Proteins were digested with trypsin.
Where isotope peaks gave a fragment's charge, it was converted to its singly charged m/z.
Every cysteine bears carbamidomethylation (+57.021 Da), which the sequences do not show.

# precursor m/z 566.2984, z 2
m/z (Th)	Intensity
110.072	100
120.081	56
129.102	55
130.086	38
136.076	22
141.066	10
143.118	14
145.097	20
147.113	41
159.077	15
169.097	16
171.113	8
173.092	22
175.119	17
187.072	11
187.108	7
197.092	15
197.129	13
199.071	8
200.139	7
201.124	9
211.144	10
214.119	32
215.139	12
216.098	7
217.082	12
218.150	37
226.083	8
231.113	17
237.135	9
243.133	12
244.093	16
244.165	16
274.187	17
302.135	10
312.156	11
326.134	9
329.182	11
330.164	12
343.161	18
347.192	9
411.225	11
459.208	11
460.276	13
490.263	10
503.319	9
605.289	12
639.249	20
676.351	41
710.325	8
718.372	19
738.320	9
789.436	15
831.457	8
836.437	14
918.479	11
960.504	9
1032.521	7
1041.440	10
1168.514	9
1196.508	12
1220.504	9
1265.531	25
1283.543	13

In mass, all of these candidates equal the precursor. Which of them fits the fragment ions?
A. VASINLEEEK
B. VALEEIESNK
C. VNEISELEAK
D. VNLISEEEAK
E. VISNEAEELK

Answer: C

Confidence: confident, 99%
Ion assignments:
147.113 y1
218.150 y2
347.192 y3
460.276 y4
676.351 y6
789.436 y7
918.479 y8
1032.521 y9
214.119 b2
343.161 b3
129.102 y1-H2O
130.086 y1-NH3
200.139 y2-H2O
201.124 y2-NH3
329.182 y3-H2O
330.164 y3-NH3
197.092 b2-NH3
326.134 b3-NH3
459.208 internal-EISE